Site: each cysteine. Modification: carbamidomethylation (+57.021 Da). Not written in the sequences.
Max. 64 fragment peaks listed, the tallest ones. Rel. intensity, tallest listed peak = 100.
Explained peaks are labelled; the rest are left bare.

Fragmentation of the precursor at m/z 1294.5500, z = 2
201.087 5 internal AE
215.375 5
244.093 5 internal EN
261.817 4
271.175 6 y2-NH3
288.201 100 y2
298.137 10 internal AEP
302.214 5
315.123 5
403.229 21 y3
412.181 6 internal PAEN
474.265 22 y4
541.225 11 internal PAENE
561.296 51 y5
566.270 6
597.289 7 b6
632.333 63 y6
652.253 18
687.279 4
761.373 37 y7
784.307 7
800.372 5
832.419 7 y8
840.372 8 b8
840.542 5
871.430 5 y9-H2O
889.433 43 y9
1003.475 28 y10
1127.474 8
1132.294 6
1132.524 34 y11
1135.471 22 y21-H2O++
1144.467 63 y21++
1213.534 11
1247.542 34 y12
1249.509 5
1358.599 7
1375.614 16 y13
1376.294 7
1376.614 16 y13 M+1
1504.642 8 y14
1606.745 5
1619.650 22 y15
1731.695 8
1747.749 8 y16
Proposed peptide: VAEPAENEQDEQDENGAEASADLR via the M+1 peak
How sure: probable, 90%
Modifications: none
Molecular formula: C102H159N31O48
Cleavages seen: 17 of 23
Species: Homo sapiens
Precursor neutral mass: 2587.085 Da (M+1 peak)
Order not shown by the fragments: V1-E3, P4-E6, N7-E8, L23-R24

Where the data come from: Sample from Homo sapiens. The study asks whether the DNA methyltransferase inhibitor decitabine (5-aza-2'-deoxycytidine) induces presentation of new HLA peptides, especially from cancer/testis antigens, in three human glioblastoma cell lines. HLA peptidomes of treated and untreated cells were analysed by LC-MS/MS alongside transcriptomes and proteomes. Sample details: material: glioblastoma cell line cells. Frag. method: HCD.